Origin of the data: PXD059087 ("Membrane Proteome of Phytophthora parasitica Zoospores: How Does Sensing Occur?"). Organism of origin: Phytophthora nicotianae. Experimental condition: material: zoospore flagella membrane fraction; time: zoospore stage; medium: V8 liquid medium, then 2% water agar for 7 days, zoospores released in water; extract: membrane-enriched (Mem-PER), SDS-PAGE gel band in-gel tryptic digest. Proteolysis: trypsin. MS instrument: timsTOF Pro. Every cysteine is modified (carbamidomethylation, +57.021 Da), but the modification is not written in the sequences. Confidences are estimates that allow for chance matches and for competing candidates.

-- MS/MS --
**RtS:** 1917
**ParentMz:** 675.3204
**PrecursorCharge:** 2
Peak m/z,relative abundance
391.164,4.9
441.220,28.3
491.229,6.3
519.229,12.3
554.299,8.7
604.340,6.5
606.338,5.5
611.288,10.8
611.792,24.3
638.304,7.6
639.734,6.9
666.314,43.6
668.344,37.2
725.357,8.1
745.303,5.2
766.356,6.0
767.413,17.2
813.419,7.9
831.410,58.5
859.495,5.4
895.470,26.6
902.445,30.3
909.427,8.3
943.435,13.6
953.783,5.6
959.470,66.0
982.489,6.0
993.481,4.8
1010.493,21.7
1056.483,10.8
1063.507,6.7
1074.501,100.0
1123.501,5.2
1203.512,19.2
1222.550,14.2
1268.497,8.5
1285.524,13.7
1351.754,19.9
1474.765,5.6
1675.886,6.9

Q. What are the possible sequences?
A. {"GAFDGAYNIFM(+15.99)K": "near certain"}

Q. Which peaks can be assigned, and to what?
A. b4 = 391.164, y3 = 441.220, a6 = 491.229, b6 = 519.229, y4 = 554.299, y10²⁺ = 611.288, prec-H2O²⁺ = 666.314, y5 = 668.344, y6-CH4SO = 767.413, y6 = 831.410, y8-CH4SO = 895.470, y7 = 902.445, b9 = 909.427, y8 = 959.470, y9-CH4SO = 1010.493, b10 = 1056.483, y9 = 1074.501, b11 = 1203.512